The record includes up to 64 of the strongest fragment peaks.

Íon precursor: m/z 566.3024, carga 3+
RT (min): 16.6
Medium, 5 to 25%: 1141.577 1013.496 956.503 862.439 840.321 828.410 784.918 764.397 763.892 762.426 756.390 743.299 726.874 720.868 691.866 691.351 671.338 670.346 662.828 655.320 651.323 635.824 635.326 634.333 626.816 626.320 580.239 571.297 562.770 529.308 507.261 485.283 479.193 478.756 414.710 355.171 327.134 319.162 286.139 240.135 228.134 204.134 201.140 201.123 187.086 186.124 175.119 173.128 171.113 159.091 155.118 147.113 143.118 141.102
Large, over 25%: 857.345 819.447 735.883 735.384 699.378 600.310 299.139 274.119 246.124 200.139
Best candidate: [+57.0215]-AVSLQGQHGPFQSRK
Probability correct: 0.75
Precursor neutral mass: 1695.885 Da
What each peak is:
200.139,a2
735.883,y13++ isotope
735.384,y13++
819.447,y7
626.816,y11-NH3++
956.503,y8
571.297,y10++
228.134,b2
762.426,y6
726.874,y13-NH3++
784.918,y14++
1141.577,y10
478.756,y8++
635.824,y11++ isotope
691.866,y12++
635.326,y11++
147.113,y1
626.320,y11-H2O++

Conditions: This sample is of Arabidopsis thaliana origin. Conditions of this sample: strain: Columbia-0; material: germinating seeds; genotype: wild type; extract: total protein, chloroform/methanol precipitation, tryptic digest. Peptides were produced with trypsin as the protease. Mass spectrometer Q Exactive HF, fragmentation HCD.